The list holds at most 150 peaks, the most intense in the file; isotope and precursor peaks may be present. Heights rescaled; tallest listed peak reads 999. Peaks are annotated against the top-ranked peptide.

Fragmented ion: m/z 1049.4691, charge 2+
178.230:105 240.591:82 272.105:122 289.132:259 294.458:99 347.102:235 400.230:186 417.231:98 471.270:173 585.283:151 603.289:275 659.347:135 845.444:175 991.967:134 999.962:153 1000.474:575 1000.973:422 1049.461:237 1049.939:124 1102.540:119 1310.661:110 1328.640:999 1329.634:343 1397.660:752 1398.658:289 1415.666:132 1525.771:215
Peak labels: 1328.640 y12, 1397.660 y13-H3PO4, 1000.474 precursor-H3PO4++, 1000.973 precursor-H3PO4++ 13C, 1329.634 y12 13C, 1398.658 y13-H3PO4 13C, 603.289 b5, 289.132 int(C[Carbamidomethyl]K), 1049.461 precursor++, 347.102 b3, 1525.771 y14-H3PO4, 400.230 y3, 845.444 y8, 471.270 y4, 585.283 b5-H2O, 659.347 y6, 991.967 y17++, 1102.540 y10
Best candidate: DAC[Carbamidomethyl]KKS[Phospho]PEQESVSTAPQR
Confidence: very high
Runners-up: none
Mods: carbamidomethylation on C3 and phosphorylation on S6
Theoretical neutral mass: 2096.9198 Da
Backbone bonds with an ion: 9 of 17
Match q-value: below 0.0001
Source protein: Spartin (Spart, Q8R1X6)
Species: Mus musculus
Precursor neutral mass: 2096.924 Da
Residues whose order the peaks leave open: A2-C3, P7-E8, Q9-E10, S11-V12, S13-T14, P16-R18

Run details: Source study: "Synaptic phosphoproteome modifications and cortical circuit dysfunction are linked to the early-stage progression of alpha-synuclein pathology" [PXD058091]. The sample under study is from Mus musculus. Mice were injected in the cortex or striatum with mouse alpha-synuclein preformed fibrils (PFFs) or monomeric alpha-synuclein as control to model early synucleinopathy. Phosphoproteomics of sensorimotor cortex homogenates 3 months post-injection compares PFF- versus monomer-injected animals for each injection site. Cortex homogenized in ammonium bicarbonate with inhibitors, acetone precipitated, reduced/alkylated (iodoethanol), barocycler trypsin digestion, C18 desalting, PolyMAC phosphopeptide enrichment; nanoLC C18 160-min gradient, Orbitrap Fusion Lumos DDA HCD. Enzymatic digestion was performed using trypsin. Note that the data were acquired on Orbitrap Fusion Lumos with HCD fragmentation.